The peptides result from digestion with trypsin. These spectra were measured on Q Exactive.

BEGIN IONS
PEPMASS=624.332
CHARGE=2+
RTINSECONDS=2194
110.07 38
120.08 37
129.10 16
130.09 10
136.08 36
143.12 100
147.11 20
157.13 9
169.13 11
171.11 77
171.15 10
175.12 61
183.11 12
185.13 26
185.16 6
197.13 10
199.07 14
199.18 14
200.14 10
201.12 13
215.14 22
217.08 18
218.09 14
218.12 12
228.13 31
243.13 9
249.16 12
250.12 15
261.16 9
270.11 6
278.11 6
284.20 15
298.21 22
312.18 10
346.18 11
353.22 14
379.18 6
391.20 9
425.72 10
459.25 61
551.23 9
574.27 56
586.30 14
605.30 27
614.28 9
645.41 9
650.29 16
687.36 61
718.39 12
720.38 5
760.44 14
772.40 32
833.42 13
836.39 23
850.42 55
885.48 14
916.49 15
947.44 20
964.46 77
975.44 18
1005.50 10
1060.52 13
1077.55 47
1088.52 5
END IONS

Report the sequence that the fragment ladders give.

The precursor, m/z 624.332 with charge state 2+, has neutral mass 1246.649 Da.

y-ion ladder, read starting at the C-terminus, from H2O plus a proton (19.018):
y1 175.12: +156.10 = R
y2 312.18: +137.06 = H
y3 459.25: +147.07 = F
y4 574.27: +115.02 = D
y5 687.36: +113.09 = L/I
y6 850.42: +163.06 = Y
y7 964.46: +114.04 = N
y8 1077.55: +113.09 = L/I
Subtract the last y ion from the whole peptide (MH+): 170.11 = a gap that could be A + V, or G + L/I

b-ion ladder, read starting at the N-terminus, from a single proton (1.007):
b2 171.11: +170.10 = a gap that could be A + V, or G + L/I
b3 284.20: +113.09 = L/I

The steps fix [170.10 Da]LNYLDFHR, where a mass stands for residues that they leave open. Leu and Ile weigh the same, so both are written L.

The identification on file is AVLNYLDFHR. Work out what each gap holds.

AV accounts for the 170.10 gap (calc. 170.106).
Whole peptide: calculated 1246.646 Da, measured 1246.649.

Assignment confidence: firm, 99%
Fragment ions: 110.07 imm(H); 120.08 imm(F); 136.08 imm(Y); 143.12 a2; 171.11 b2; 175.12 y1; 200.14 internal LN-CO; 228.13 internal LN; 250.12 internal NY-CO; 278.11 internal NY; 284.20 b3; 312.18 y2; 391.20 internal LNY; 425.72 y6++; 459.25 y3; 574.27 y4; 687.36 y5; 850.42 y6; 947.44 y7-NH3; 964.46 y7; 1060.52 y8-NH3; 1077.55 y8